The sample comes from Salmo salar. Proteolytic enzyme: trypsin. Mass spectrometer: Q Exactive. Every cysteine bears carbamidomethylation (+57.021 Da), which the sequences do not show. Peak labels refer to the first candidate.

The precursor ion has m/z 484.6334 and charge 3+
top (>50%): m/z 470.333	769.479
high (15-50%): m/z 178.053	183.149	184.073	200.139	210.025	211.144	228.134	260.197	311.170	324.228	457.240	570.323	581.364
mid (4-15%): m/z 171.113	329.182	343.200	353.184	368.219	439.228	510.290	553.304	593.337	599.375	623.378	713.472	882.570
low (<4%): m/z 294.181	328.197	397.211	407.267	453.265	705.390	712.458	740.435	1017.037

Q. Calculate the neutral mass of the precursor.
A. It is 1450.878 Da, since (m/z − 1.00728) × 3 gives that value.

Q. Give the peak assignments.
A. 260.197 -> y2 +LK, 470.333 -> y4 +PL, 599.375 -> y5 +E, 712.458 -> y6 +L, 769.479 -> y7 +G, 882.570 -> y8 +L, 228.134 -> b2 +NL, 329.182 -> b3 +T, 457.240 -> b4 +Q, 570.323 -> b5 +L, 740.435 -> b7 +LG, 581.364 -> y5-H2O, 311.170 -> b3-H2O, 439.228 -> b4-H2O, 200.139 -> a2, 171.113 -> int(LG), 183.149 -> int(PL-CO), 211.144 -> int(PL), 324.228 -> int(PLL), 343.200 -> int(LTQ), 397.211 -> int(GLEP)

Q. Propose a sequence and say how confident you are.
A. NLTQLLGLEPLLK (confidence 99%)

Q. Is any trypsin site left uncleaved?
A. No site was missed.

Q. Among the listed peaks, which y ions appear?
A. y2, y4, y5, y6, y7 and y8.

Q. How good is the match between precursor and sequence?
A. Theoretical m/z = 484.6326, thus error = +1.7 ppm.

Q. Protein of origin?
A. Ladderlectin (LOC123741856, A0ABM3ELX7), residues 20 to 32; it is shared, with other genes numbering 1.